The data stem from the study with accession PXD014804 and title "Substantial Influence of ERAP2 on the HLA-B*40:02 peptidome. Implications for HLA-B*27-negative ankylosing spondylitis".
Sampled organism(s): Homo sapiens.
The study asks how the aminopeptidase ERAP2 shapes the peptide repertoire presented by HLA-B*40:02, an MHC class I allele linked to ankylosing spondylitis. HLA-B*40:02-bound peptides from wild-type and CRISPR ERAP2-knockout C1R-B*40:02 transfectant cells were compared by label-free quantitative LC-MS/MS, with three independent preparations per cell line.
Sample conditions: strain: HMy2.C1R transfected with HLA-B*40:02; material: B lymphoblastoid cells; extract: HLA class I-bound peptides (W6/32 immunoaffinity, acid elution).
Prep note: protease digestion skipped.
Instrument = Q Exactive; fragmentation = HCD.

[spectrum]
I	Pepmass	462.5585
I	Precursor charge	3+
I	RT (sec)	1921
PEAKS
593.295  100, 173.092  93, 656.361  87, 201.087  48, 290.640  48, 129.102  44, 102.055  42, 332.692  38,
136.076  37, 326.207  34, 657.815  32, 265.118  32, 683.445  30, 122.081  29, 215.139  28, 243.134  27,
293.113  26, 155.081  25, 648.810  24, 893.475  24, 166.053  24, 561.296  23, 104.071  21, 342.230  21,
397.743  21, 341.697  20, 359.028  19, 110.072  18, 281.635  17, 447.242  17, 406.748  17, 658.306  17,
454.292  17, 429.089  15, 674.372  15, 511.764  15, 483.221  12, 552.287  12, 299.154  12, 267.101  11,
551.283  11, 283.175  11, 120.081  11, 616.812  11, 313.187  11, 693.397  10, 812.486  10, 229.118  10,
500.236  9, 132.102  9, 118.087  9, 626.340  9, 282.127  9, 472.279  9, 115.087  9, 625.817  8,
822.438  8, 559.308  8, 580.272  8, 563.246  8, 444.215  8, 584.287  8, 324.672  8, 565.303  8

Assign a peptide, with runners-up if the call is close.
AEYEAEKKGLTM(+15.99) (near certain, 99%)

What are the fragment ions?
102.06 imm E, 136.08 imm Y, 166.05 y1, 173.09 a2, 201.09 b2, 267.10 y2, 447.24 y8^2, 511.76 y9^2, 551.28 b10-18^2, 561.30 y10-64^2, 565.30 y5, 584.29 y10-18^2, 593.30 y10^2, 625.82 y11-64^2, 648.81 y11-18^2, 657.82 y11^2, 693.40 y6, 822.44 y7, 893.48 y8
Probable second peptide in the scan: IETKKPPL, charge 2, m/z 463.29; its peaks: 132.10 y1, 243.13 b2, 326.21 y3, 472.28 b4, 683.45 y6, 812.49 y7